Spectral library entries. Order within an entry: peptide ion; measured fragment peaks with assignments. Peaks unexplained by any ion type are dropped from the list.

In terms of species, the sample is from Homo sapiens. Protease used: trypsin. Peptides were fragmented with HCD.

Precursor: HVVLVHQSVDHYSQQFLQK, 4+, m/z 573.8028
101.071  144 (imm. Q)
110.072  1000 (imm. H)
120.081  306 (imm. F)
129.102  282 (y1-H2O)
130.086  134 (y1-NH3)
136.076  527 (imm. Y)
147.113  161 (y1)
209.139  260 (a2)
216.098  57 (int(QS))
237.134  267 (b2)
257.160  84 (y2-H2O)
258.144  103 (y2-NH3)
275.172  73 (y2)
336.203  82 (b3)
343.210  63 (b6^2)
417.893  52 (b11^3)
449.287  156 (b4)
548.356  170 (b5)
557.803  169 (b10^2)
582.282  64 (y14^3)
586.624  73 (b15^3)
586.963  89 (b15^3 13C)
626.333  83 (b11^2)
815.406  54 (b14^2)
878.471  221 (y7)
1041.529  62 (y8)
1114.591  67 (b10)
Conf.: secure

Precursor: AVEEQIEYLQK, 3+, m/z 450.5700
129.103  373 (y1-H2O)
130.086  182 (y1-NH3)
136.076  476 (imm. Y)
143.118  955 (a2)
147.113  277 (y1)
171.113  560 (b2)
201.123  148 (int(VE-CO))
229.119  164 (int(VE))
231.098  123 (int(EE-CO))
241.083  448 (int(EE-H2O))
242.151  261 (int(QI))
243.134  128 (int(IE))
257.161  415 (y2-H2O)
258.109  160 (int(EQ))
258.145  647 (y2-NH3)
259.092  268 (int(EE))
275.172  383 (y2)
293.113  185 (int(EY))
300.155  295 (b3)
369.141  589 (int(EEQ-H2O))
387.151  353 (int(EEQ))
388.256  540 (y3)
405.215  137 (int(YLQ))
429.199  353 (b4)
551.320  1000 (y4)
557.258  396 (b5)
662.350  429 (y5-H2O)
680.363  961 (y5)
793.443  227 (y6)
Conf.: secure